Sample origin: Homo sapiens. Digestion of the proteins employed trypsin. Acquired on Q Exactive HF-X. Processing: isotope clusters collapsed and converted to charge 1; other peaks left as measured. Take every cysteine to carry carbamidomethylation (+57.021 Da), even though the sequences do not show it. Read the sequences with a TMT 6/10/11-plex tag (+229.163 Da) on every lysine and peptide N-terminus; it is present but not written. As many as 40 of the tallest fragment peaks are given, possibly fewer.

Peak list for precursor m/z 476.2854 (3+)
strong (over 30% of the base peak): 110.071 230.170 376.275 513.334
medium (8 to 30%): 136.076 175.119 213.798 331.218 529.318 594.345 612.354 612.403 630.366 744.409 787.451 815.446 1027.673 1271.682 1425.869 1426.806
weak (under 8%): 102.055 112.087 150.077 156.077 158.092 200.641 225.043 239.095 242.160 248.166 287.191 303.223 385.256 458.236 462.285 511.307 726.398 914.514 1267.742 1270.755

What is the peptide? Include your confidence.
{"TPTTNAVHK": "secure, 99%"}

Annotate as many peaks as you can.
110.071: imm(H)
230.170: whole tag
303.223: a1
331.218: b1
376.275: y1
511.307: b3-H2O
513.334: y2
529.318: b3
612.354: b4-H2O
612.403: y3
630.366: b4
726.398: b5-H2O
744.409: b5
787.451: a6
815.446: b6
914.514: b7

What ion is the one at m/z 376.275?
Peak m/z 376.275 -> y1: the last residue (K), charge 1+.

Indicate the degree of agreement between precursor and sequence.
Expected m/z 476.2855; deviation -0.1 ppm.

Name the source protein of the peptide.
Mitochondrial amidoxime-reducing component 1 (MTARC1, Q5VT66), residues 140 to 148.

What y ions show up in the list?
y1, y2 and y3.